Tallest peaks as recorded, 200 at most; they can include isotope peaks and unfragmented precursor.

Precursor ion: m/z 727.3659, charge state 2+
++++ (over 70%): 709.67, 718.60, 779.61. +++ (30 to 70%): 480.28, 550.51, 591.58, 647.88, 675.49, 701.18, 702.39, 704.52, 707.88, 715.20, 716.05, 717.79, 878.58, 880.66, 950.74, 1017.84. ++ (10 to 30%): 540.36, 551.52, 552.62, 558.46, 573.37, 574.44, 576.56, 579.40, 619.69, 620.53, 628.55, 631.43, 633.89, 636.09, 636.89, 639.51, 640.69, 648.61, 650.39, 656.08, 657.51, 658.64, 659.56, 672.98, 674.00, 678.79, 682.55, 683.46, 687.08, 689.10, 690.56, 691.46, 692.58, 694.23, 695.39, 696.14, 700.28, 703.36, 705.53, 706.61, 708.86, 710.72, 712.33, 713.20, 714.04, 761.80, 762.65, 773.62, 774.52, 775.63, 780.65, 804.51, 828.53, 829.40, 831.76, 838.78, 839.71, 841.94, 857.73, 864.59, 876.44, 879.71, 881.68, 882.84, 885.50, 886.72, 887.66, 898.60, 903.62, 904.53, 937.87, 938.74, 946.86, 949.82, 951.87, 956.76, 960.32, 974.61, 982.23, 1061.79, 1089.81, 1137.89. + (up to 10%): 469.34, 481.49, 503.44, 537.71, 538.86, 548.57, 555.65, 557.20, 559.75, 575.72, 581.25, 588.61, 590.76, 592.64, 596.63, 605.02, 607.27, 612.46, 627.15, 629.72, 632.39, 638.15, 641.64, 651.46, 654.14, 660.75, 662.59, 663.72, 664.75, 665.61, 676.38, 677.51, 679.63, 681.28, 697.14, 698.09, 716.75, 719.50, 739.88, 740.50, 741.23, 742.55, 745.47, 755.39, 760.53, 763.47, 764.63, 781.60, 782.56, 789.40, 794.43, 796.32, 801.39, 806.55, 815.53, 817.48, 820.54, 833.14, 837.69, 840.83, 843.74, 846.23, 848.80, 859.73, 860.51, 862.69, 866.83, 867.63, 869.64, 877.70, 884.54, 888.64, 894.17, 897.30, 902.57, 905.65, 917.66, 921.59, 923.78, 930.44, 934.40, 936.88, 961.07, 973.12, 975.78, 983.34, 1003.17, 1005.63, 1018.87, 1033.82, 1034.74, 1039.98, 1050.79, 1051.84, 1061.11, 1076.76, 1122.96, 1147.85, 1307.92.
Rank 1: SSAASTAVSIVDAM(ox)K 99%
Precursor mass error: +2.9 ppm | Backbone bonds with an ion: 4 of 14 | Residues the ladder does not order: S1-A7, S9-I10, D12-K15
Matched peaks: 718.60 (precursor-18^2) | 779.61 (y7) | 878.58 (y8) | 480.28 (y4) | 675.49 (b8) | 879.71 (y8 iso1) | 579.40 (y5) | 974.61 (b11) | 780.65 (y7 iso1) | 676.38 (b8 iso1) | 975.78 (b11 iso1) | 860.51 (y8-18)

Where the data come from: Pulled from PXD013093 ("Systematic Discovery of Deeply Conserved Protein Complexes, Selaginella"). The sample is from Selaginella moellendorffii. Conditions of this sample: run type: fraction series; material: green tissue; extract: native protein extract, size exclusion chromatography; fraction: SEC fraction 04. Digest: trypsin. The instrument in this experiment was Orbitrap Fusion Lumos. Fragment m/z values are accurate only to about 0.5.